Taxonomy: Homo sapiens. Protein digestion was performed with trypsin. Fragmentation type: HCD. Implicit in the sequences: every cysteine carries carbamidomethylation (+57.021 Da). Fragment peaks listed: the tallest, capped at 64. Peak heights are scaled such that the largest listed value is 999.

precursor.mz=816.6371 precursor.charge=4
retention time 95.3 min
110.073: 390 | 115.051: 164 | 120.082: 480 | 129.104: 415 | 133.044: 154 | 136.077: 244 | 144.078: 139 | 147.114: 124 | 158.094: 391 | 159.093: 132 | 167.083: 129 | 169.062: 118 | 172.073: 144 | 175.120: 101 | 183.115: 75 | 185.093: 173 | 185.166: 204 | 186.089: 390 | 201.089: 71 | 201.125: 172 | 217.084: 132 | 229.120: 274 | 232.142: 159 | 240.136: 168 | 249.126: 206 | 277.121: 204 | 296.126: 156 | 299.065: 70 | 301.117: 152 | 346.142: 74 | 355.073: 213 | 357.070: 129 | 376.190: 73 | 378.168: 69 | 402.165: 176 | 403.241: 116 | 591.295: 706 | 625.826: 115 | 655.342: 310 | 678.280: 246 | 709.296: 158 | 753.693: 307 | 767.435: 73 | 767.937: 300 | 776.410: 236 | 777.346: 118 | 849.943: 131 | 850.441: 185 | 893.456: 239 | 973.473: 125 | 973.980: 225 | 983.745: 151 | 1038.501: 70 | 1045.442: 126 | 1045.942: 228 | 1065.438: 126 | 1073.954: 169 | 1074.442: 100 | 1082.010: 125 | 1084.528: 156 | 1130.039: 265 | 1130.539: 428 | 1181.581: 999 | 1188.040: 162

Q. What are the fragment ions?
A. 147.11 is y1 +K, 1084.53 is y9, 1181.58 is y10 +P, 591.30 is y10(2+), 655.34 is y11(2+) +K, 776.41 is y13(2+) +LE, 849.94 is y14(2+) +F, 893.46 is y15(2+) +S, 973.47 is y16(2+) +C, 1130.04 is y19(2+) +PSE, 753.69 is y19(3+), 186.09 is b2 +NA, 301.12 is b3 +D, 402.17 is b4 +T, 678.28 is b6 +FE, 777.35 is b7 +V, 129.10 is y1-18, 169.06 is b2-17, 158.09 is a2, 167.08 is internal-PS-18, 185.09 is internal-PS, 201.13 is internal-EV-28, 217.08 is internal-DT, 229.12 is internal-EV, 249.13 is internal-TF, 277.12 is internal-FE, 376.19 is internal-FEV, 378.17 is internal-TFE, 110.07 is immonium H, 120.08 is immonium F, 133.04 is immonium C(cam), 850.44 is y14(2+) iso1, 973.98 is y16(2+) iso1, 1130.54 is y19(2+) iso1

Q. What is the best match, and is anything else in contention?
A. NADTFEVLDPSECSFLEKPPSQQSCHLK
Probability: 0.99
Could also be: -

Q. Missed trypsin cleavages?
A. No missed sites.

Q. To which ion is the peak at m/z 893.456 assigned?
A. That's y15(2+) at m/z 893.456, in other words the last 15 residues (SFLEKPPSQQSCHLK), charge 2+.

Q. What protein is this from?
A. Thrombospondin type-1 domain-containing protein 4 (THSD4, Q6ZMP0), residues 883 to 910.